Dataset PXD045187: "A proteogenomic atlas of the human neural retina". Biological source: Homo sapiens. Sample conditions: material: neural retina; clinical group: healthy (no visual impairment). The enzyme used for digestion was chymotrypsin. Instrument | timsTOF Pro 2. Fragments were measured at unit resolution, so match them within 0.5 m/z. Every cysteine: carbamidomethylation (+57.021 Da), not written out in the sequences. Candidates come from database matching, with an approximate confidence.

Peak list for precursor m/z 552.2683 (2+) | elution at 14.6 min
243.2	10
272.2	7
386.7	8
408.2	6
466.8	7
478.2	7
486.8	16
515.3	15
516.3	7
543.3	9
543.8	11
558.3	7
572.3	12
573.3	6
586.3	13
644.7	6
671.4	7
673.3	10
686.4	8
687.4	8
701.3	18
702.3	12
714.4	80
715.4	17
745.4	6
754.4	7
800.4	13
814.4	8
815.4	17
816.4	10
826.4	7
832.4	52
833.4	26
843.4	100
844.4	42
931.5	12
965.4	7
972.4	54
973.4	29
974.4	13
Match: GDVSRAQEEL
Certainty: 99%
Lower-ranked matches: n/a
Calculated monoisotopic mass: 1102.5255 Da
Precursor mass error: -3.1 ppm
Intensity explained: 79%
Bonds covered: 8 of 9
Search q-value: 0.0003
Marked peaks: 243.2 is y(2)-H2O, 272.2 is b(3), 486.8 is b(9)^2+, 515.3 is b(5), 516.3 is b(5) M+1, 543.3 is parent-H2O^2+, 558.3 is a(6), 572.3 is y(5)-NH3, 573.3 is y(5)-NH3 M+1, 586.3 is b(6), 686.4 is a(7), 714.4 is b(7), 715.4 is b(7) M+1, 745.4 is y(6), 814.4 is y(7)-H2O, 815.4 is y(7)-NH3 or a(8), 826.4 is b(8)-NH3, 832.4 is y(7), 833.4 is y(7) M+1, 843.4 is b(8), 844.4 is b(8) M+1, 931.5 is y(8), 972.4 is b(9), 973.4 is b(9) M+1